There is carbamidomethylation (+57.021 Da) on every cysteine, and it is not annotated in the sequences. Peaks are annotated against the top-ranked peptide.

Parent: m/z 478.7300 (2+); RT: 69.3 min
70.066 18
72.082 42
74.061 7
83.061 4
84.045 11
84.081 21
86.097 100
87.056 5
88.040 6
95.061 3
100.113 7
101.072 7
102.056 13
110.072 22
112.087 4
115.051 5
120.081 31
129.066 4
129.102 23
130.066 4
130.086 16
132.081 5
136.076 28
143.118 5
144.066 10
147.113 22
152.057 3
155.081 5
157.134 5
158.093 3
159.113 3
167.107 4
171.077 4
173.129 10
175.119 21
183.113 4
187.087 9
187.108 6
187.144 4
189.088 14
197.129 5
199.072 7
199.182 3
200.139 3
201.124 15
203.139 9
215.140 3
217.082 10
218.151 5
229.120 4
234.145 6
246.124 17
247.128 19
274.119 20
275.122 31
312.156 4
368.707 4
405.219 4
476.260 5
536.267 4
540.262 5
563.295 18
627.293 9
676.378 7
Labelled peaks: y_1 +R at 175.119; y_4 +AFM[Oxidation] at 540.262; y_5 +S at 627.293; b_2 +DT at 217.082; y_1-17 at 158.093; y_4-64 at 476.260; y_5-64 at 563.295; y_6-64 at 676.378; b_2-18 at 199.072; b_3-18 at 312.156; a_1 at 88.040; a_2 at 189.088; immonium T at 74.061; immonium L/I at 86.097; immonium R-17 at 112.087; immonium F at 120.081
Top hit: DTLSAFM[Oxidation]R
Confidence: very likely
Could also be: -
Precursor mass error: +2.2 ppm; Share of listed intensity explained: 34%; From protein: U5 small nuclear ribonucleoprotein 200 kDa helicase (snrp-200, Q9U2G0); Organism: Caenorhabditis elegans; Order taken from the database: D1-T2, A5-M7

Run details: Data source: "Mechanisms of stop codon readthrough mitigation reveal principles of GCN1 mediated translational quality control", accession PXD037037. Species listed for the study: Caenorhabditis elegans and Homo sapiens. The proteins had been digested by trypsin. MS instrument: Q Exactive HF | fragmentation: HCD.